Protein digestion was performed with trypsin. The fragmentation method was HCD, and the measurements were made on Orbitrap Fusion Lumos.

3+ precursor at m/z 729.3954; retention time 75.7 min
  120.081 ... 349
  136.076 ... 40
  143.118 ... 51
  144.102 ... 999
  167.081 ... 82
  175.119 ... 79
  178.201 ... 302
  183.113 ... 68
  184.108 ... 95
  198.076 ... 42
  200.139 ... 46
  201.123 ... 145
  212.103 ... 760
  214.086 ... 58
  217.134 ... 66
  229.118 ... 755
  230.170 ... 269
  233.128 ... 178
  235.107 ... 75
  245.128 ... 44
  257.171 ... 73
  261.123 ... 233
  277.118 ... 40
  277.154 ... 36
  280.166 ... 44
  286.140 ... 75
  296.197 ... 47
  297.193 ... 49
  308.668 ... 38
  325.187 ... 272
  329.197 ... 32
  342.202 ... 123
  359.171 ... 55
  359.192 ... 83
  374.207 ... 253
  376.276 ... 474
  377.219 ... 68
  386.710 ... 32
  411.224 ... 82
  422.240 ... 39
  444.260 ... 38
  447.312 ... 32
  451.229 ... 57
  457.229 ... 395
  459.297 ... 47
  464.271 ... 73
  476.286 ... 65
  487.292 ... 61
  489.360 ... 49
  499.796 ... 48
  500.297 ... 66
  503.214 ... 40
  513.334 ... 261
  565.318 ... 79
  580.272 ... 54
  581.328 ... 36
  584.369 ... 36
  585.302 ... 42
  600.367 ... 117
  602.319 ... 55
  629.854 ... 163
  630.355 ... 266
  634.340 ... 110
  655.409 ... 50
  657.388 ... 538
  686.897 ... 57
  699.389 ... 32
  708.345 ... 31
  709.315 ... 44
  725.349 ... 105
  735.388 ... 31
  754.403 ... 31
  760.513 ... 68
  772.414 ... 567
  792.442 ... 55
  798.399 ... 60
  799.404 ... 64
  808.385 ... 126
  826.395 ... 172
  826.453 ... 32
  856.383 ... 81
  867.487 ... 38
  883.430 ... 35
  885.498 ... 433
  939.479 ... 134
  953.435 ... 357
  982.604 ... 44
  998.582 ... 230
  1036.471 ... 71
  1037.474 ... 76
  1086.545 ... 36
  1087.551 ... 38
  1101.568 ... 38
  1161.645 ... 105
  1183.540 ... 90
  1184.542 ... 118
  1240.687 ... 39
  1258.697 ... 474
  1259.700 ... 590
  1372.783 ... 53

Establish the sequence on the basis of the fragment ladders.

Precursor m/z = 729.3954, charge = 3+, neutral mass = 2185.164 Da.

y series, C-terminal end first, starting from the mass of water plus a proton (19.018):
y1 376.276: +357.258 = K(+229.16)
y2 513.334: +137.058 = H
y3 600.367: +87.033 = S
y4 657.388: +57.021 = G
y5 772.414: +115.026 = D
y6 885.498: +113.084 = L/I
y7 998.582: +113.084 = L/I
y8 1161.645: +163.063 = Y
y9 1258.697: +97.052 = P
What remains between the final y ion and the whole peptide (MH+)? 927.47 = a gap, not read here

b ladder, starting at 1.007 for a proton, read from the N-terminus:
b2 229.118: +228.111 = a gap (could be D + L/I, or E + V, or M + P, in either order)
b3 342.202: +113.084 = L/I
b4 457.229: +115.027 = D

From b 457.229, y 1258.697 and the neutral mass: 471.25 = a gap, not read here

These singly charged ions give only part of the sequence: [gap 228.111]LD[gap 471.25]PYLLDGSHK(tmt). I and L are not distinguished.

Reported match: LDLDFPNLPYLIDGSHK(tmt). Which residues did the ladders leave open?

- LD: calculated 228.111, observed 228.111
- FPNL: calculated 471.248, observed 471.25
Calculated mass 2185.162 Da; observed 2185.164 Da.

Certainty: secure
Ion assignments:
mz,ion
120.081,Imm-F
136.076,Imm-Y
201.123,a2
229.118,b2
230.170,tag ion
257.171,y2^2
286.140,IDG internal
325.187,PNL internal
329.197,y4^2
342.202,b3
359.171,FPN internal
374.207,LPY internal
376.276,y1
386.710,y5^2
422.240,PNLP internal
457.229,b4
487.292,LPYL internal
499.796,y7^2
513.334,y2
581.328,y8^2
585.302,PNLPY internal
600.367,y3
602.319,PYLID internal
629.854,y9^2
657.388,y4
754.403,y5-H2O
772.414,y5
867.487,y6-H2O
885.498,y6
998.582,y7
1161.645,y8
1240.687,y9-H2O
1258.697,y9
1259.700,y9 13C